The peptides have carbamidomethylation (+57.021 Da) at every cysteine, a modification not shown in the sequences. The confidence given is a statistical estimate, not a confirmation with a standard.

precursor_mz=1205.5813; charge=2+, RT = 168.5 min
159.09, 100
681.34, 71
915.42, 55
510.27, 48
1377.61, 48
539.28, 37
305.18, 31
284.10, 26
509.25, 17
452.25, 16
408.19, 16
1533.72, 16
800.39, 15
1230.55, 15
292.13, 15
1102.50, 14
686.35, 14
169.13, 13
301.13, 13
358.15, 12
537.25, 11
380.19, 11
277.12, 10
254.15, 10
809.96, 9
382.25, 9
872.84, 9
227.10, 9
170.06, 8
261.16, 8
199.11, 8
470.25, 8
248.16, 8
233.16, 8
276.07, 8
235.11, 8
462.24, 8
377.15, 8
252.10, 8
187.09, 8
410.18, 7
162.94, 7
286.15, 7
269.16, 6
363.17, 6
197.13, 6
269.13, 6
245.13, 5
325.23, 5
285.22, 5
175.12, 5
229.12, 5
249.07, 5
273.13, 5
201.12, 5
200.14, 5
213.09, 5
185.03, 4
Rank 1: (pyro)-QIVWNGPVGVFEWDNFSFGTK (secure)
Chemical formula: C116H156N26O31
Share of listed intensity explained: 63%
Bond coverage: 12 of 20
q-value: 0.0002
Order not shown by the fragments: Q1-W4, N5-G6, P7-V8, G9-V10, E12-W13, T20-K21
Peaks accounted for: 159.09 is imm. W | 197.13 is a2 | 235.11 is int(FS) | 248.16 is y2 | 254.15 is int(GPV) | 269.13 is int(NGP) | 277.12 is int(FE) | 286.15 is int(VW) | 301.13 is int(WN) | 305.18 is y3 | 358.15 is int(WNG) | 452.25 is y4 | 510.27 is b4 | 539.28 is y5 | 681.34 is b6 | 686.35 is y6 | 800.39 is y7 | 915.42 is y8 | 1230.55 is y10 | 1377.61 is y11 | 1533.72 is y13

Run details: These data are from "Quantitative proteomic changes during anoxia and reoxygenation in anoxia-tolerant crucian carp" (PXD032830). Sample details: organism: Carassius carassius. The proteins were cleaved with trypsin. Analysis was carried out on Q Exactive.